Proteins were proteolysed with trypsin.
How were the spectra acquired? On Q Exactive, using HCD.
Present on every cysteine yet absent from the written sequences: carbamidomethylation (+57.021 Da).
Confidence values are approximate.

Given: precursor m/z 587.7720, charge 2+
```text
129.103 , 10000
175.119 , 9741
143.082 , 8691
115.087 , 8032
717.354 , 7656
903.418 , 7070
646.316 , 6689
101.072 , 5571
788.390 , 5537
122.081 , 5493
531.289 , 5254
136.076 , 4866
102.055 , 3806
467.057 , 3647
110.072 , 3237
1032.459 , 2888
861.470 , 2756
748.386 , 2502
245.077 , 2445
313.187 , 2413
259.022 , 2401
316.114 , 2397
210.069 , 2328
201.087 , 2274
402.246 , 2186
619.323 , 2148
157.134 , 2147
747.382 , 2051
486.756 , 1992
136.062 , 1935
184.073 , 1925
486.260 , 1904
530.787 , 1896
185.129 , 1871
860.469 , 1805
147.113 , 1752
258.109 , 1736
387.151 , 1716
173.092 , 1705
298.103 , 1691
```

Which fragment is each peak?
- 175.119: y1
- 402.246: y3
- 531.289: y4
- 646.316: y5
- 717.354: y6
- 788.390: y7
- 903.418: y8
- 1032.459: y9
- 143.082: b2
- 387.151: b4
- 115.087: a2
- 173.092: int AE-CO
- 201.087: int AE
- 245.077: int ED
- 258.109: int DAA
- 298.103: int AED-H2O
- 316.114: int AED
- 101.072: Imm-Q
- 102.055: Imm-E

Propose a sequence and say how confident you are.
AAEDAADEVQR
Posterior probability: 99%

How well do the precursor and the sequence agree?
The error is +2.8 ppm relative to the theoretical m/z of 587.7704.

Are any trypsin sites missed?
The peptide contains none.

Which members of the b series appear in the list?
b2 and b4.

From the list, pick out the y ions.
y1, y3, y4, y5, y6, y7, y8 and y9.